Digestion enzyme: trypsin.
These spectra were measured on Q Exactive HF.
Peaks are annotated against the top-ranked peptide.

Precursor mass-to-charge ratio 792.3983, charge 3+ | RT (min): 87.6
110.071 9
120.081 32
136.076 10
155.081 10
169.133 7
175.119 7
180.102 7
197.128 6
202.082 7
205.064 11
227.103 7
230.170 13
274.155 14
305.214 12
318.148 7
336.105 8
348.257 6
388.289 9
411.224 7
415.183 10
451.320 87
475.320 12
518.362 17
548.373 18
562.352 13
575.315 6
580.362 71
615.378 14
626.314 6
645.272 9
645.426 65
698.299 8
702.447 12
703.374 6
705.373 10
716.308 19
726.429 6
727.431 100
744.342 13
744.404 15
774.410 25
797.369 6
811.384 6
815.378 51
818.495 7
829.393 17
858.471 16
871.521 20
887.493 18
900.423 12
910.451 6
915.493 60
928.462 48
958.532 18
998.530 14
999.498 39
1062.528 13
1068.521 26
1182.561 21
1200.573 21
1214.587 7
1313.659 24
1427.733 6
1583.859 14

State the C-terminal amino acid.
Lysine (K)

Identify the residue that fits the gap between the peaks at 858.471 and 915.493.
The observed gap, 57.022, agrees with the residue mass of glycine (G), 57.021.

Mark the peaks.
451.320 -> y1, 580.362 -> y2, 727.431 -> y3, 858.471 -> y4, 915.493 -> y5, 1062.528 -> y6, 197.128 -> b2, 744.342 -> b7, 815.378 -> b8, 928.462 -> b9, 999.498 -> b10, 1200.573 -> b12, 1313.659 -> b13, 562.352 -> y2-H2O, 998.530 -> y6-CH4SO, 797.369 -> b8-H2O, 910.451 -> b9-H2O, 1068.521 -> b11-H2O, 1182.561 -> b12-H2O, 169.133 -> a2, 202.082 -> SN internal, 205.064 -> M(ox)G internal, 318.148 -> LM(ox)G internal, 336.105 -> M(ox)GM internal, 415.183 -> PSTE internal, 645.272 -> PSTETE internal, 120.081 -> immonium F, 305.214 -> tag ion

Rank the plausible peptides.
VPSTETEALASNLM(ox)GMFEK(tmtpro)
Match confidence: 99%

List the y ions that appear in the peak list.
y1, y2, y3, y4, y5 and y6.

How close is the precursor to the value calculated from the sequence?
The m/z calculates to 792.3980, so the error is +0.4 ppm.